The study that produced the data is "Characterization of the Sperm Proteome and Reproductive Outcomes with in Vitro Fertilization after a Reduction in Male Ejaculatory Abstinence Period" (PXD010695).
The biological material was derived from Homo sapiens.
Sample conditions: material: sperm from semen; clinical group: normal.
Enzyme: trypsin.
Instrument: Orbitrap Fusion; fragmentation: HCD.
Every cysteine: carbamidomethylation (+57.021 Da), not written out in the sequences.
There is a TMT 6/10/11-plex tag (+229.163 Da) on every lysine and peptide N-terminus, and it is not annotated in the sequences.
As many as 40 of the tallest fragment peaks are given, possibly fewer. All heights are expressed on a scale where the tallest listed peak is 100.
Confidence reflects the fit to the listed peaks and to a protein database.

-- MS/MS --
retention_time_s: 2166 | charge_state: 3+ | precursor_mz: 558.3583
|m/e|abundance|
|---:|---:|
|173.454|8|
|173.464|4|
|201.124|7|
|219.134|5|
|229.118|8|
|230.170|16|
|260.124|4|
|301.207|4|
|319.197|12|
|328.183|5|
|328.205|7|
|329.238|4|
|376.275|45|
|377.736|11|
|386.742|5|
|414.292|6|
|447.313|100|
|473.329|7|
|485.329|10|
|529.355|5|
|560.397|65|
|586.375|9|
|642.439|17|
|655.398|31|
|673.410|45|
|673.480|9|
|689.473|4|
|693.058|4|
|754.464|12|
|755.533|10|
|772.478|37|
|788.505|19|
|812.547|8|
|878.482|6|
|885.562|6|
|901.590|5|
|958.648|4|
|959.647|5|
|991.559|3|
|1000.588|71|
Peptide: ALATSVLDILAK (prob. 0.99)
Modified residues: only the fixed ones
Calculated monoisotopic mass: 1672.0541 Da
Explained intensity: 79%
Backbone bonds with an ion: 11 of 11
Protein: Dynein axonemal heavy chain 1 (DNAH1, Q9P2D7)
Residues: 823-834
Precursor neutral mass: 1672.053 Da
What each peak is:
ion	m/z
int LD-CO	201.12
int LD	229.12
whole tag	230.17
int ATS	260.12
b1	301.21
y1	376.28
b2	414.29
y2	447.31
b3	485.33
y3	560.40
b4	586.38
b5-H2O	655.40
b5	673.41
y4	673.48
b6-H2O	754.46
b6	772.48
y5	788.51
b7	885.56
y6	901.59
b8	1000.59